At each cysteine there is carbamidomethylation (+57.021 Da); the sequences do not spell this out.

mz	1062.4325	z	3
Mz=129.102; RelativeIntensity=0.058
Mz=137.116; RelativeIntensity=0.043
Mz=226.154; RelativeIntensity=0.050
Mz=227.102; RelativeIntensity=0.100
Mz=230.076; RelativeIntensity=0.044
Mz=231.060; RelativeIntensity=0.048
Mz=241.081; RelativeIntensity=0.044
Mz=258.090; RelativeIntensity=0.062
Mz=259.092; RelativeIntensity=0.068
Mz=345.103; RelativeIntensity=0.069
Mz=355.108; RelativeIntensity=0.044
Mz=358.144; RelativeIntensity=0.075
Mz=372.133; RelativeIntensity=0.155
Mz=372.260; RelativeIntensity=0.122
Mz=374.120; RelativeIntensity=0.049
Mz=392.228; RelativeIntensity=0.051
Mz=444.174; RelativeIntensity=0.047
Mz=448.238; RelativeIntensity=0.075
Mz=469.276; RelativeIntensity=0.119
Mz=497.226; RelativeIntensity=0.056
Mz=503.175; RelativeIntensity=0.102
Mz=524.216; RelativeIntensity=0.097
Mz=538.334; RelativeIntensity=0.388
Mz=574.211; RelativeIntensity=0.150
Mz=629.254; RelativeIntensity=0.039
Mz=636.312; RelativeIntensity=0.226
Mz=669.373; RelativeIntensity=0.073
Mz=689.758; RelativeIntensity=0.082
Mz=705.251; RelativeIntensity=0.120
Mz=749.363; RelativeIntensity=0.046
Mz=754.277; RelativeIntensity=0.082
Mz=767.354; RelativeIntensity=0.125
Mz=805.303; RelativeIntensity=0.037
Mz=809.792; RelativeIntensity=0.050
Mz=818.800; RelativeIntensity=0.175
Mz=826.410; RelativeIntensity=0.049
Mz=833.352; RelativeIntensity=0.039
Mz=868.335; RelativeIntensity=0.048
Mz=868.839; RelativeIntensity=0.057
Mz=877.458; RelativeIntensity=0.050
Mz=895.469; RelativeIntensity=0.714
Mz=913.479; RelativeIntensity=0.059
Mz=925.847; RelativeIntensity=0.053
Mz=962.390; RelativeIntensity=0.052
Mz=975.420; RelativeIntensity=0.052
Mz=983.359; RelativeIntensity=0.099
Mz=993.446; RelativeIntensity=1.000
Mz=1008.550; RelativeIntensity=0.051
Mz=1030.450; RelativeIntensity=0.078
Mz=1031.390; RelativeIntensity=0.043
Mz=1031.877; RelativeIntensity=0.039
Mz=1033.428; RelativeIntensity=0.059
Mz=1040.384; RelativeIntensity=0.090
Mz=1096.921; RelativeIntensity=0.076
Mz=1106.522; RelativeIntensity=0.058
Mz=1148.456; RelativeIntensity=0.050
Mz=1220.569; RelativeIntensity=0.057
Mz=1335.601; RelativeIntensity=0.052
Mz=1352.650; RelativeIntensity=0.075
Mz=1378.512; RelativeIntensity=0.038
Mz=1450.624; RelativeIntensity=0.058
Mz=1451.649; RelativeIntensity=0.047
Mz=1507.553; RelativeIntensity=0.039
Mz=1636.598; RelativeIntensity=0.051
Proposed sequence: CPNMAMKEADDDEEVDDNIPEMPS[Phospho]PKK - very high, 98%
PTMs: phosphorylation on S24
Theoretical neutral mass: 3184.2746 Da
Cleavages seen: 20 of 26
Precursor neutral mass: 3184.276 Da
Peak annotations: 129.102: y(1)-H2O, 226.154: int(PK), 227.102: int(PE), 230.076: int(DN), 231.060: int(DD), 241.081: int(EE-H2O), 258.090: b(2), 259.092: int(EE), 345.103: int(DDN), 355.108: b(3)-NH3, 358.144: int(PEM), 372.133: b(3), 372.260: y(3), 374.120: int(DEE), 444.174: int(VDDN), 448.238: y(8)-H3PO4++, 497.226: y(8)++, 503.175: b(4), 538.334: y(5)-H3PO4, 574.211: b(5), 636.312: y(5), 669.373: y(6)-H3PO4, 689.758: b(12)++, 705.251: b(6), 754.277: b(13)++, 767.354: y(6), 809.792: b(14)-H2O++, 818.800: b(14)++, 833.352: b(7), 868.335: b(15)++, 868.839: b(15)++ 13C, 895.469: y(8)-H3PO4, 925.847: b(16)++, 962.390: b(8), 983.359: b(17)++, 993.446: y(8), 1008.550: y(9)-H3PO4, 1031.877: b(18)-NH3++, 1033.428: b(9), 1040.384: b(18)++, 1096.921: b(19)++, 1106.522: y(9), 1148.456: b(10), 1220.569: y(10), 1335.601: y(11), 1352.650: y(12)-H3PO4, 1378.512: b(12), 1450.624: y(12), 1451.649: y(12) 13C, 1507.553: b(13), 1636.598: b(14)

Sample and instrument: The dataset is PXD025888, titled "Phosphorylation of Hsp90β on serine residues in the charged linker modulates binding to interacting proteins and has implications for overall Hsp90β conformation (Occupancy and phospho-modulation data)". Sample: Homo sapiens. MS instrument: Orbitrap Fusion.